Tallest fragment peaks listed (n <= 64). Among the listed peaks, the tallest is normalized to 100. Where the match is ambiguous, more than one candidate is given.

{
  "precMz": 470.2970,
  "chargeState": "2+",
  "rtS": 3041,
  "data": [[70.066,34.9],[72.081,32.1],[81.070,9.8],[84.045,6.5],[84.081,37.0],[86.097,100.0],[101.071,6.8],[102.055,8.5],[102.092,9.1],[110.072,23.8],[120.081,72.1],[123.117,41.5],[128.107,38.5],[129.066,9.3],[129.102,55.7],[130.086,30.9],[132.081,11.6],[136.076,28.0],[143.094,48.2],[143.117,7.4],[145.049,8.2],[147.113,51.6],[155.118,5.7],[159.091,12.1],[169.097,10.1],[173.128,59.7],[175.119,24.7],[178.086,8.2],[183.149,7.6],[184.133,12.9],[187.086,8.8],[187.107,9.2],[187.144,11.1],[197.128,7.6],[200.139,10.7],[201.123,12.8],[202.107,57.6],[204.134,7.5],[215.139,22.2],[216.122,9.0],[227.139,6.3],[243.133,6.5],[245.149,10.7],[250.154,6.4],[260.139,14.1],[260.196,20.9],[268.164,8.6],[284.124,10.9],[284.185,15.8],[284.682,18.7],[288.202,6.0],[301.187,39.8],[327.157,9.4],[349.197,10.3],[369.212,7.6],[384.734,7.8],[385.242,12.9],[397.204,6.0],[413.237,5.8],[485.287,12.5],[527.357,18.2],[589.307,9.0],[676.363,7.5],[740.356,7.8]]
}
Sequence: not identified
Observed mass: 938.579 Da

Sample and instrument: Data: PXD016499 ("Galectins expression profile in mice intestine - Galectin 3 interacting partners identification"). Source species: Mus musculus. The sample: strain: C57BL/6; material: jejunum enterocytes. The digestion used trypsin. How were the ions fragmented? By HCD.